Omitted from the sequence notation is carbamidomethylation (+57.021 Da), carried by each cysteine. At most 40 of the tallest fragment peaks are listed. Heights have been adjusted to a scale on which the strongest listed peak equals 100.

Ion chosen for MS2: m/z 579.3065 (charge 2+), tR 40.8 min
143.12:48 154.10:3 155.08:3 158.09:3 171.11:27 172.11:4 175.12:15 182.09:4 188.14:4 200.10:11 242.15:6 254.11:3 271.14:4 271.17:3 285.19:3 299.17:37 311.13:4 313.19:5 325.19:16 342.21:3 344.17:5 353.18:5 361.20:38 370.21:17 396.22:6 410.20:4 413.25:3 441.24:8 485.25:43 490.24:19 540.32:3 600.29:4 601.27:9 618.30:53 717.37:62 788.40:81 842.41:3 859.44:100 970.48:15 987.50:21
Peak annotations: y1+ +R at 175.12, y2+ +W at 361.20, y3+ +Q(+0.98) at 490.24, y4+ +Q at 618.30, y5+ +V at 717.37, y6+ +A at 788.40, y7+ +A at 859.44, y8+ +Q at 987.50, b2+ +GL at 171.11, b3+ +Q at 299.17, b4+ +A at 370.21, b5+ +A at 441.24, y1-NH3+ at 158.09, y2-NH3+ at 344.17, y4-H2O+ at 600.29, y4-NH3+ at 601.27, y7-NH3+ at 842.41, y8-NH3+ at 970.48, b4-NH3+ at 353.18, a2+ at 143.12, a4+ at 342.21, a5+ at 413.25, QA internal at 200.10, LQ internal at 242.15, QAA internal at 271.14, LQA internal at 313.19
Best candidate: GLQAAVQQ(+0.98)WR, probability 99%
Modifications: deamidation on Q8
Molecular formula: C51H80N16O15
Calculated mass: 1156.5989 Da
Neutral mass: 1156.598 Da
Residues whose order the peaks leave open: G1-L2

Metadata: Organism of origin: Homo sapiens. Protein cleavage by trypsin. Spectra were acquired by HCD fragmentation.